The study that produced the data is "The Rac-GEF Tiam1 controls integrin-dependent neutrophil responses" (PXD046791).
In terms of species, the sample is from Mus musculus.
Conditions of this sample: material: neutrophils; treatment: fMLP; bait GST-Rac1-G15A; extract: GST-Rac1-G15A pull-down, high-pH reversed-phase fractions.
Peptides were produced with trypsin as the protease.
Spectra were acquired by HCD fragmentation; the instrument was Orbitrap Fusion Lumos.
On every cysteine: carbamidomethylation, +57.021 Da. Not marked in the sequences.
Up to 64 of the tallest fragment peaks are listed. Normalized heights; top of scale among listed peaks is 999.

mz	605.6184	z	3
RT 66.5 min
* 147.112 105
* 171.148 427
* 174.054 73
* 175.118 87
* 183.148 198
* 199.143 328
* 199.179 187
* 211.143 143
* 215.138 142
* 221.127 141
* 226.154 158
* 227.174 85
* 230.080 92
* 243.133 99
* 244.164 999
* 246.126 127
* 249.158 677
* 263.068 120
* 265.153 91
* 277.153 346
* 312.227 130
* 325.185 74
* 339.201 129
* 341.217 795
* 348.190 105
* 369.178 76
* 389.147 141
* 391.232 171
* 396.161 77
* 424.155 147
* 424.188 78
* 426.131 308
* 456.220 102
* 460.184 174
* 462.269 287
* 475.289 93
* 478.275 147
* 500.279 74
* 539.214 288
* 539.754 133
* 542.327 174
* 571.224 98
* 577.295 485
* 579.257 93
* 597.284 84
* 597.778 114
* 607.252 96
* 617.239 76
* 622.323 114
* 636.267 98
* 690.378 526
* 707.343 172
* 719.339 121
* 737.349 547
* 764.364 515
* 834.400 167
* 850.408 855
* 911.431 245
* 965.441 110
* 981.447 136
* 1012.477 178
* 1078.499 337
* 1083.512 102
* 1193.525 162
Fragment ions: 147.112: y1 | 244.164: y2 | 391.232: y3 | 462.269: y4 | 577.295: y5 | 690.378: y6 | 850.408: y7 | 981.447: y8 | 1078.499: y9 | 539.754: y9²⁺ | 1193.525: y10 | 199.143: b2 | 312.227: b3 | 475.289: b4 | 622.323: b5 | 737.349: b6 | 834.400: b7 | 965.441: b8 | 226.154: y2-H2O | 719.339: b6-H2O | 171.148: a2 | 249.158: internal LY-CO | 263.068: internal M(+15.99)D | 277.153: internal LY | 389.147: internal CLD | 424.188: internal LYM(+15.99) | 426.131: internal YM(+15.99)D | 460.184: internal CLDA | 539.214: internal LYM(+15.99)D | 617.239: internal PMCLD
Suggested sequence: VVLYM(+15.99)DPMCLDAFPK (99%)
Chemical formula: C82H127N17O23S3 | Error: -6.6 ppm | Bond coverage: 13 of 14 | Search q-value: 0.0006 | Species: Schistosoma japonicum | Precursor neutral mass: 1813.833 Da | Peptide ends: one end was not made by the enzyme | Residues whose order the peaks leave open: none